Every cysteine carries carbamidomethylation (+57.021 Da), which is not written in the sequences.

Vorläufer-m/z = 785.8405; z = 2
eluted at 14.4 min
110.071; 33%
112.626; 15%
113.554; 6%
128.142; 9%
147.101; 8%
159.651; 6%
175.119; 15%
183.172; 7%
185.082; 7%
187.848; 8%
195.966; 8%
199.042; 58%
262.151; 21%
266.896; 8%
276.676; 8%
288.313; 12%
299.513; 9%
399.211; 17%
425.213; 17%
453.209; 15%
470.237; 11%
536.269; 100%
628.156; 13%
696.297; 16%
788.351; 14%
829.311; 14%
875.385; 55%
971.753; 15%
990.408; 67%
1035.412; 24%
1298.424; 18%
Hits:
- LSDHQDSHDHHSR: 99%
Mods: none
Calculated mass: 1569.6669 Da
Cleavages seen: 8 of 12
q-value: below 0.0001
From protein: Tropomyosin, putative (G4LV43)
Location: 71-83
Organism: Schistosoma mansoni
Order not fixed by the main ion series: L1-H4, H8-D9
Peak annotations:
y4	536.269
y8	990.408
y7	875.385
immonium H	110.071
b9	1035.412
y2	262.151
y3	399.211
a4	425.213
b6	696.297
y1	175.119
b4	453.209
y6	788.351

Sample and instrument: The sample was taken from Schistosoma mansoni. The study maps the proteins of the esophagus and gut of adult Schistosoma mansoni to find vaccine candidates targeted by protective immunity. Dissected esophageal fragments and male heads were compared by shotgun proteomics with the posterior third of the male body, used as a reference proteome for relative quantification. Conditions of this sample: material: esophageal fragment; time: adult, 45 days after mouse infection. The proteins underwent trypsin digestion.